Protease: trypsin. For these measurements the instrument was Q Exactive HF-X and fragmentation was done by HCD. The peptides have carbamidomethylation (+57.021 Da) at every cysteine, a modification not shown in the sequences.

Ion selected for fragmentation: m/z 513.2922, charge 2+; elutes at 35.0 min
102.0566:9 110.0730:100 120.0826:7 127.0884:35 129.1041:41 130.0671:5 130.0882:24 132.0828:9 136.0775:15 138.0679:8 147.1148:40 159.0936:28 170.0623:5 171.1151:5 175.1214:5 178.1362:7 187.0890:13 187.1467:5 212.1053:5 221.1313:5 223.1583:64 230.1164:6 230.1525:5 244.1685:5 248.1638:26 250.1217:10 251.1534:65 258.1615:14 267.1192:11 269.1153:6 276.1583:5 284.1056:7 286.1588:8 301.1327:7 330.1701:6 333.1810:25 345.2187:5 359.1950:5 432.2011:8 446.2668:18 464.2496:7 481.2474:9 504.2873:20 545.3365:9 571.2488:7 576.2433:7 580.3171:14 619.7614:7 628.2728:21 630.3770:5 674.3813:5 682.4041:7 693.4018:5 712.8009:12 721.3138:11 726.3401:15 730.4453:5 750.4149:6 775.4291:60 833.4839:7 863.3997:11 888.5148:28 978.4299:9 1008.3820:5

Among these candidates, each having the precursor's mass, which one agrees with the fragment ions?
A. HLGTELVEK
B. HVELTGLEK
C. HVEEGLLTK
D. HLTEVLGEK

Choice D, HLTEVLGEK.

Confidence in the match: almost certain, 99%
Peak labels: 110.0730 immonium H, 251.1534 b2, 223.1583 a2, 775.4291 y7, 129.1041 y1-H2O, 147.1148 y1, 888.5148 y8, 333.1810 y3, 130.0882 y1-NH3, 504.2873 precursor-H2O^2+, 446.2668 y4, 580.3171 b5, 481.2474 b4, 102.0566 immonium E, 545.3365 y5, 330.1701 int TEV, 171.1151 int LG, 693.4018 b6, 276.1583 y2, 674.3813 y6